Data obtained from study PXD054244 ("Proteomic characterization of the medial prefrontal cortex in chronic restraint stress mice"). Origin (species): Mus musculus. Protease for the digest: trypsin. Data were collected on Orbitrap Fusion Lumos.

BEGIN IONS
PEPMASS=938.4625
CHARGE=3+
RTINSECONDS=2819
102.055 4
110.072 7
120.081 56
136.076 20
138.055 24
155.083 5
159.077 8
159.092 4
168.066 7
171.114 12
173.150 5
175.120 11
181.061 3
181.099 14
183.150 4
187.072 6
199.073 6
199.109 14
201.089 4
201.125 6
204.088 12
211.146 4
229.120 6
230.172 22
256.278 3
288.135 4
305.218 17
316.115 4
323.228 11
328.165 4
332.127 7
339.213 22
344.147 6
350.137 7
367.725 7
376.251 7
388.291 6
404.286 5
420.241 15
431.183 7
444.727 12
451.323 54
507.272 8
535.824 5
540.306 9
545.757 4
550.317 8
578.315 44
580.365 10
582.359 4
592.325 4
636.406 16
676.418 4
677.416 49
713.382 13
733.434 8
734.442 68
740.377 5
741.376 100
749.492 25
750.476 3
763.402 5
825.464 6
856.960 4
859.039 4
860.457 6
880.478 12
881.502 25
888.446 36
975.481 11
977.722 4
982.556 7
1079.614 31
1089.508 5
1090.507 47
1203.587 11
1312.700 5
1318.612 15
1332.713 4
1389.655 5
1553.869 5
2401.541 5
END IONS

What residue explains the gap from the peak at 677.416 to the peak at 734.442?
The peaks are 57.026 apart, matching glycine (G) with residue mass 57.021.

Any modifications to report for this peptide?
Yes, the peptide carries a TMTpro tag on the N-terminus and a TMTpro tag on K20.

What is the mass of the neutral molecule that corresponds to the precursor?
Using (m/z − 1.00728) × 3, the mass is 2812.366 Da.

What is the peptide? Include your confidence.
(tmtpro)-DSAYFSDLDAESEPTFGPEK(tmtpro), 0.99

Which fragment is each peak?
b4 at 741.376, y4 at 734.442, imm(F) at 120.081, y1 at 451.323, y3 at 677.416, b7 at 1090.507, b3 at 578.315, b5 at 888.446, y7 at 1079.614, y5 at 881.502, y3^2 at 339.213, imm(Y) at 136.076, whole tag at 305.218, b9 at 1318.612, b1 at 420.241, internal-PT at 199.109, internal-PT-H2O at 181.099, a4 at 713.382, internal-PT-CO at 171.114, b6 at 975.481, b8 at 1203.587, y2 at 580.365, y7^2 at 540.306, b2 at 507.272, internal-SA at 159.077, a3 at 550.317, internal-FSD at 350.137, y6 at 982.556, y4^2 at 367.725, internal-FSD-H2O at 332.127, internal-DL-CO at 201.125, internal-DA at 187.072, internal-DLD at 344.147, internal-DL at 229.120, internal-GP at 155.083, b10 at 1389.655, imm(E) at 102.055, internal-DAE at 316.115, internal-AE at 201.089

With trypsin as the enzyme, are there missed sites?
The peptide contains none.

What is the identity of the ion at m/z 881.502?
Ion y5 is the peak at m/z 881.502: the last 5 residues (FGPEK), charge 1+.

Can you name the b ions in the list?
b1, b2, b3, b4, b5, b6, b7, b8, b9 and b10.

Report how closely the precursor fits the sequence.
The error is +2.9 ppm, given a calculated m/z of 938.4598.